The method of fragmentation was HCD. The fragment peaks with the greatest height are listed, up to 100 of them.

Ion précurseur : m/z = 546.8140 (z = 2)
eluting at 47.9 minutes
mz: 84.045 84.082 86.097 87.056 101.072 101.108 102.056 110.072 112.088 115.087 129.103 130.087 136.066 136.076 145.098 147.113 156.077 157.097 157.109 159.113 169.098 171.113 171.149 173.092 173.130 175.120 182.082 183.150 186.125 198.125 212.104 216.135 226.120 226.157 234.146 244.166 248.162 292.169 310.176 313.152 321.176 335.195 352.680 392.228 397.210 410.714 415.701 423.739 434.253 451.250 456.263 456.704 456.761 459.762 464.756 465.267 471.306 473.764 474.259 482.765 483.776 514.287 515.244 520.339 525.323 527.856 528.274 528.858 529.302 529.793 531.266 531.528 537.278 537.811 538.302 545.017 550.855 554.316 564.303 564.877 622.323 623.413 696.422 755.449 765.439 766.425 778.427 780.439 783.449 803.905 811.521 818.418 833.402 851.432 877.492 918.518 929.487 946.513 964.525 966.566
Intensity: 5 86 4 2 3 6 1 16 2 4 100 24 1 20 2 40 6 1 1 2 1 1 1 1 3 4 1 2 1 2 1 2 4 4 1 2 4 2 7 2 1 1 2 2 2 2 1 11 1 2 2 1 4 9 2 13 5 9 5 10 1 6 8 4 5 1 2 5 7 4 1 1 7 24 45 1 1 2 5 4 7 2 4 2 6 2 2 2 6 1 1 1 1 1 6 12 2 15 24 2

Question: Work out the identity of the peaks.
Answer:
147.113,y1
310.176,y2
397.210,y3
622.323,y6
778.427,y7
877.492,y8
964.525,y9
482.765,y9++
216.135,b2
471.306,b4
696.422,b7
783.449,b8
392.228,b8++
946.513,b9
473.764,b9++
129.103,y1-H2O
130.087,y1-NH3
292.169,y2-H2O
198.125,b2-H2O
765.439,b8-H2O
766.425,b8-NH3
929.487,b9-NH3
464.756,b9-H2O++
101.108,a1
918.518,a9
537.811,precursor-H2O++
538.302,precursor-NH3++
226.120,internal PGA
313.152,internal PGAS
84.082,imm. K-NH3
112.088,imm. R-NH3
136.076,imm. Y

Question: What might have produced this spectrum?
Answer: KSVRPGASYK
Confidence in the match: 0.99
Other contenders: n/a

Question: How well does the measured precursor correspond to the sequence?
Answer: The m/z calculates to 546.8116, so the error is +4.3 ppm.

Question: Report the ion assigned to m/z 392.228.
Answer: You are looking at b8++ at m/z 392.228, which corresponds to the first 8 residues (KSVRPGAS), charge 2+.

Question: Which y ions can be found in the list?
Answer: y1, y2, y3, y6, y7, y8 and y9.

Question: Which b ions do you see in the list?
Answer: b2, b4, b7, b8 and b9.